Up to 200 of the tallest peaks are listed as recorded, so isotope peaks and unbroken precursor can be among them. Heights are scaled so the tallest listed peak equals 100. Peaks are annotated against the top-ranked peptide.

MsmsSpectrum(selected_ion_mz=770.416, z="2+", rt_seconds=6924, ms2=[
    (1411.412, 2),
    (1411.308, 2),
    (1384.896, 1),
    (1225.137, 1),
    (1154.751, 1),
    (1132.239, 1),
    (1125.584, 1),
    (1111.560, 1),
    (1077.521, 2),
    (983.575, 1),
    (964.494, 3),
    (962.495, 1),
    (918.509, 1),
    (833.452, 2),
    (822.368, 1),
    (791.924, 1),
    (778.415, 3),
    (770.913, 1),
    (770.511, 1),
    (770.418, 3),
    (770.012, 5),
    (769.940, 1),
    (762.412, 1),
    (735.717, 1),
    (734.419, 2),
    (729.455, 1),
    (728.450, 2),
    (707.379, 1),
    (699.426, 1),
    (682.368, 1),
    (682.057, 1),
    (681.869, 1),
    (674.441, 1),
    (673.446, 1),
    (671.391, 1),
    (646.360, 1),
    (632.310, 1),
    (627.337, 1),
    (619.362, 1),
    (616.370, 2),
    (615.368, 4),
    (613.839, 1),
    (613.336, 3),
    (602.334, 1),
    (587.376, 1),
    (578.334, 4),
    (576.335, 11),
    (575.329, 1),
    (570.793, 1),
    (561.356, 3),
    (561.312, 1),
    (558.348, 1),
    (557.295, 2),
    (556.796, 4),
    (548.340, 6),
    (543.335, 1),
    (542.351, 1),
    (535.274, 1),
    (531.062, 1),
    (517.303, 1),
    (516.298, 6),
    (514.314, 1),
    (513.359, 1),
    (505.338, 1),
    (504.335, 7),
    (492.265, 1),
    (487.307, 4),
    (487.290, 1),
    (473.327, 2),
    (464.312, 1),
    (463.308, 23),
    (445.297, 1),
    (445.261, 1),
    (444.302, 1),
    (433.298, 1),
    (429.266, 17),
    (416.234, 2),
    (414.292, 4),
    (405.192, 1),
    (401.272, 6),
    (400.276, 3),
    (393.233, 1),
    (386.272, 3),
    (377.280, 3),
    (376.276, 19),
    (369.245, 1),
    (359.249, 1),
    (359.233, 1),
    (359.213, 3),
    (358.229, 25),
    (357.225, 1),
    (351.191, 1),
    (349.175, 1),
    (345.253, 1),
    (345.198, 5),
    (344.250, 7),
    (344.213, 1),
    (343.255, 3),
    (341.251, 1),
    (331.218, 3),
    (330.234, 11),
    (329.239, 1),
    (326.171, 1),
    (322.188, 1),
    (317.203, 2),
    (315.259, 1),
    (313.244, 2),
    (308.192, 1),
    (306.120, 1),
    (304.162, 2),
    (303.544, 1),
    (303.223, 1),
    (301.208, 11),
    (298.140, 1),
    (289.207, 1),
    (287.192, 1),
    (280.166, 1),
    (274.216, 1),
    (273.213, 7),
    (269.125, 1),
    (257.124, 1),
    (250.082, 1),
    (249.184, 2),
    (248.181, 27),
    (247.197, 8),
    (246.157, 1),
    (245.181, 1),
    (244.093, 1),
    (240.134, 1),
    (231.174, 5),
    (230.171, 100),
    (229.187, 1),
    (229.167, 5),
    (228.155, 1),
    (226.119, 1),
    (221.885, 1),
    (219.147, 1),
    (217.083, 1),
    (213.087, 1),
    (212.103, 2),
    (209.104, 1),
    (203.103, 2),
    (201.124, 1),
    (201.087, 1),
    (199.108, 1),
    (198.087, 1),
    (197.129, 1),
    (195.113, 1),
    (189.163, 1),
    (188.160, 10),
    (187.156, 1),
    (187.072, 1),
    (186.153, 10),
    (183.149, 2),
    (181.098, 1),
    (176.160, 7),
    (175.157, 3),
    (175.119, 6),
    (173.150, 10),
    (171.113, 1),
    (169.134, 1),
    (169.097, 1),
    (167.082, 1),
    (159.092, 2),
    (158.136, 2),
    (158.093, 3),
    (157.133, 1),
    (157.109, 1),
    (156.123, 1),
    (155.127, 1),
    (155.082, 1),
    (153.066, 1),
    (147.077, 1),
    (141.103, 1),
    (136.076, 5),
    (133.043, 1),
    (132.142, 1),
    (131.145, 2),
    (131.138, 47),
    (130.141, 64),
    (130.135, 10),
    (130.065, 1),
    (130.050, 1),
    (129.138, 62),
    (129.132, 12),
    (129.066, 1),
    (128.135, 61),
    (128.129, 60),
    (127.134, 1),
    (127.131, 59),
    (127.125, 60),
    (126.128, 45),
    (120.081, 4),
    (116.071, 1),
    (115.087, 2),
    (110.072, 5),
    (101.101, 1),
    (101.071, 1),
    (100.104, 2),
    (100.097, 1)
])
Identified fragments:
- 101.071: Q immonium
- 120.081: F immonium
- 126.128: reporter
- 127.125: reporter
- 127.131: reporter
- 127.134: reporter
- 128.129: reporter
- 128.135: reporter
- 129.132: reporter
- 129.138: reporter
- 130.135: reporter
- 130.141: reporter
- 131.138: reporter
- 131.145: reporter
- 132.142: reporter 13C
- 159.092: W immonium
- 230.171: intact tag
- 231.174: intact tag 13C
- 330.234: a(1)
- 358.229: b(1)
- 359.233: b(1) 13C
- 359.249: y(1)-NH3
- 376.276: y(1)
- 377.280: y(1) 13C
- 401.272: a(2)
- 405.192: internal-AFW
- 429.266: b(2)
- 445.297: y(2)-H2O
- 463.308: y(2)
- 464.312: y(2) 13C
- 548.340: a(3)
- 561.312: y(3)-NH3
- 576.335: b(3)
- 578.334: y(3)
- 707.379: y(4)
- 734.419: a(4)
- 762.412: b(4)
- 770.418: parent++
- 770.913: parent++ 13C
- 778.415: y(5)
- 833.452: b(5)
- 962.495: b(6)
- 964.494: y(6)
- 1077.521: b(7)
- 1111.560: y(7)
Possible peptides:
1) (tmt)-QAFWAEDSK(tmt) [confident]
Molecular formula: C65[13C]8H108N14[15N]2O20
Calculated mass: 1538.8135 Da
Matched intensity: 71%
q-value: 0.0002
Protein match: Dipeptidylpeptidase IV N-terminal domain-containing protein (EMIHUDRAFT_124218, R1DZJ3)
Location: 256-264
Taxon: Emiliania huxleyi
Neutral mass: 1538.817 Da

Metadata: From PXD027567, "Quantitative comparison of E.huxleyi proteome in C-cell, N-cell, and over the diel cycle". The sample was sourced from Emiliania huxleyi. Protein cleavage by trypsin. The peptide ions were fragmented by HCD; the mass spectrometer was Q Exactive HF.